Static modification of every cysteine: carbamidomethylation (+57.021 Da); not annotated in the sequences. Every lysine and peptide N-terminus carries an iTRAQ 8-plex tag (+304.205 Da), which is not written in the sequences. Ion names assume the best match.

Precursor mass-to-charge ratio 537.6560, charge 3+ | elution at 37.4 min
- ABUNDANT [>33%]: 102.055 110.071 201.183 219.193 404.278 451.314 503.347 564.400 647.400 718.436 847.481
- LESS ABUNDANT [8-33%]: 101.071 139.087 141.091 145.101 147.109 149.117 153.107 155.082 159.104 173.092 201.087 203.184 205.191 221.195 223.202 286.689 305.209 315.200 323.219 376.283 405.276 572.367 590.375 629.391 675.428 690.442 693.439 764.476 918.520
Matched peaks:
- y1, 451.31
- y2, 564.40
- y3, 693.44
- y4, 764.48
- b1, 404.28
- b2, 503.35
- b3, 590.38
- b4, 647.40
- b5, 718.44
- b6, 847.48
- b7, 918.52
- y3-H2O, 675.43
- b3-H2O, 572.37
- b4-H2O, 629.39
- a1, 376.28
- a5, 690.44
- int. AE-CO, 173.09
- int. AE, 201.09
- imm(E), 102.06
- intact tag, 305.21
Possible sequences:
1) VVSGAEAELK (99%)
Modifications: only the fixed ones
Chemical formula: C57[13C]14H123N17[15N]2O22
Calculated mass: 1609.9500 Da
Error: -2.4 ppm
Matched intensity: 63%
Bond coverage: 9 of 9
Residues whose order the peaks leave open: none

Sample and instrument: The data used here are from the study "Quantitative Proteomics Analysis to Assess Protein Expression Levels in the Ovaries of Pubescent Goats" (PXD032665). The sample comes from Capra hircus. The sample: strain: Anhui white goat; material: ovary; itraq mix: prepubertal and pubertal ovaries. Digested with trypsin. Acquired on Q Exactive HF.